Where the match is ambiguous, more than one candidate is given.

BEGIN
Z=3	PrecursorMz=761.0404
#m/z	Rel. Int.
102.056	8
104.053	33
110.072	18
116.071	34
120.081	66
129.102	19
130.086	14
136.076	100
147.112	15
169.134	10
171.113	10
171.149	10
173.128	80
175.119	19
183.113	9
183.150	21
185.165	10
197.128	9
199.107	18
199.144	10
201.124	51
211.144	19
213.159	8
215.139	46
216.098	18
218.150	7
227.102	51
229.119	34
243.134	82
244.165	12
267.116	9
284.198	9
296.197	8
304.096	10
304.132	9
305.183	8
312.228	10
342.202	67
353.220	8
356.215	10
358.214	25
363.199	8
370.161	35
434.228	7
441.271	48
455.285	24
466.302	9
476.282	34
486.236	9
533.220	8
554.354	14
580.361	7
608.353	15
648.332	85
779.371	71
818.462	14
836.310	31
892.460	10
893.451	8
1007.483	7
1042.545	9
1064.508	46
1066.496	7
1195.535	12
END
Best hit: VE[+14.0157]VVIPE[+14.0157]EYMGDIMGDITSR
Confidence: 45%
Also possible: VE[+14.0157]VVIPEE[+14.0157]YMGDIMGDITSR (45%)
Source protein: Elongation factor G (fusA, P80868); Protein positions: 606-625
Fragment annotation (top candidate): [(102.056, "immonium E"), (104.053, "immonium M"), (136.076, "immonium Y"), (171.149, "VV-CO internal"), (175.119, "y1"), (183.150, "IP-CO internal"), (185.165, "VI-CO internal"), (199.144, "VV internal"), (201.124, "DI-CO internal"), (211.144, "IP internal"), (213.159, "VI internal"), (215.139, "a2"), (229.119, "DI internal"), (243.134, "b2"), (304.096, "MGD internal"), (312.228, "VVI internal"), (342.202, "b3"), (363.199, "y3"), (370.161, "PE[+14.0157]E internal"), (441.271, "b4"), (455.285, "E[+14.0157]VVI internal"), (476.282, "y4"), (554.354, "b5"), (648.332, "y6"), (779.371, "y7"), (892.460, "y8"), (1007.483, "y9"), (1064.508, "y10"), (1195.535, "y11")]

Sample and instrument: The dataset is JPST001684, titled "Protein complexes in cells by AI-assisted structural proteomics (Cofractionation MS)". In terms of species, the sample is from Bacillus subtilis subsp. subtilis str. 168. Enzyme: trypsin. Measured on Q Exactive.